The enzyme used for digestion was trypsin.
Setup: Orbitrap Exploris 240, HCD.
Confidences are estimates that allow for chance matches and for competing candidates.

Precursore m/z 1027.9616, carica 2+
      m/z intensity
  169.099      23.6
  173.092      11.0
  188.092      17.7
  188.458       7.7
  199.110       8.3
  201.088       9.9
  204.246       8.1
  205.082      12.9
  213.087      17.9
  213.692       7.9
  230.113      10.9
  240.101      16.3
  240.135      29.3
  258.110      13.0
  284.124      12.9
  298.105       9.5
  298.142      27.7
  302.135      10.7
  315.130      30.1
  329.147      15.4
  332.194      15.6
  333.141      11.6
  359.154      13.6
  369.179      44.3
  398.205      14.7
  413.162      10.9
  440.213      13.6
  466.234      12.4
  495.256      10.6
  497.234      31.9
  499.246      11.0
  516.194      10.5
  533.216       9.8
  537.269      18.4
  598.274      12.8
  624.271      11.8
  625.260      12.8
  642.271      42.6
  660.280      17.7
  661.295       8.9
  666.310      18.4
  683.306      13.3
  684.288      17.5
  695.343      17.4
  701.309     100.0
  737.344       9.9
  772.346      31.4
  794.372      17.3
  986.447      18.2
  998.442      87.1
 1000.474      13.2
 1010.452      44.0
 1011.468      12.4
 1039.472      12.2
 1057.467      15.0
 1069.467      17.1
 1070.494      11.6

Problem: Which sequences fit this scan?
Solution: EATEQTPSAAAPEAPAAEQGE (99%)

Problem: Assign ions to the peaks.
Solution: 701.31 (y7); 998.44 (y10); 369.18 (int(AAPE)); 642.27 (b6-H2O); 497.23 (int(PAAEQ)); 772.35 (y8); 315.13 (y3-H2O); 240.14 (int(AAP)); 298.14 (int(APE)); 169.10 (int(AP)); 537.27 (int(PEAPAA)); 986.45 (b10); 660.28 (b6); 684.29 (y7-NH3); 1069.47 (y11); 329.15 (int(AEQ)); 1057.47 (b11); 398.21 (int(PSAAA)); 359.15 (int(TEQ)); 683.31 (y7-H2O); 258.11 (int(EQ)); 284.12 (b3-H2O); 205.08 (y2); 1039.47 (b11-H2O); 333.14 (y3); 173.09 (a2); 413.16 (b4-H2O); 230.11 (int(QT)); 302.14 (b3); 495.26 (int(PSAAAP)); 516.19 (y5-NH3); 201.09 (b2); 533.22 (y5)

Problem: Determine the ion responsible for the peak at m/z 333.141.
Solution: The signal at m/z 333.141 corresponds to y3, namely the last 3 residues (QGE), charge 1+.

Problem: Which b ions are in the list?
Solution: b2, b3, b6, b10 and b11.

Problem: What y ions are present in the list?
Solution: y2, y3, y5, y7, y8, y10 and y11.

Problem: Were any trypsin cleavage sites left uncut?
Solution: No site was missed.